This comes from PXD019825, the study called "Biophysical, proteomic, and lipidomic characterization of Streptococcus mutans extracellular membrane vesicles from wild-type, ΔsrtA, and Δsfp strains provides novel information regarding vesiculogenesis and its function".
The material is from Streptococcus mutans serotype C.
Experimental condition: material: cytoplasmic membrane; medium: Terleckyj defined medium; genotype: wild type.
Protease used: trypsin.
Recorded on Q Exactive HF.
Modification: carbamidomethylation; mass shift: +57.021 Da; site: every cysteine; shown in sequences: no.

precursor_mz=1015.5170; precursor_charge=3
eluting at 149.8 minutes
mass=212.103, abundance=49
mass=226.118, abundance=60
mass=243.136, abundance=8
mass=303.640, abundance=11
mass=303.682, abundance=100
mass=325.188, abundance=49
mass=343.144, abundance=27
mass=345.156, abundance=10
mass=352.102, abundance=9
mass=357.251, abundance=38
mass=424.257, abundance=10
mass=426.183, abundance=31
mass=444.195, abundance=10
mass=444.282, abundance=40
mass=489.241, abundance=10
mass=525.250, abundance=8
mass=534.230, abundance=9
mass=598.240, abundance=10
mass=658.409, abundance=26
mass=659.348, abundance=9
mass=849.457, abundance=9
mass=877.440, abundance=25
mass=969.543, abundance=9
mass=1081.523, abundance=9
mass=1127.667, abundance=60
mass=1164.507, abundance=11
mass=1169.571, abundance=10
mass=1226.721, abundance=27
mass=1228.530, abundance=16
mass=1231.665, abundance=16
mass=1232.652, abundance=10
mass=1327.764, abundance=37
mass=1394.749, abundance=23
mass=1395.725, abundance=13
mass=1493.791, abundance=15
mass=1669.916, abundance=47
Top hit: M[+15.9949]GM[+15.9949]VFQQFNLFPNMTVLENITLSPIK, probability 0.90
Mods: oxidation on M1 and oxidation on M3; Mass error: +2.3 ppm; Share of listed intensity explained: 39%; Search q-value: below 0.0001; From protein: Amino acid ABC transporter ATP-binding protein (IGS65_005115, A0AAX1K0P0); Residues: 83-108; Observed mass: 3043.529 Da; Order not shown by the fragments: M1-M3, V4-F5, Q6-L10, P12-M14, L17-I20, T21-L22, P24-K26
Fragment matches:
357.251  y3
444.282  y4
658.409  y6
1127.667  y10
1226.721  y11
1327.764  y12
1669.916  y15
352.102  b3
598.240  b5
1228.530  b10
343.144  int(PNM)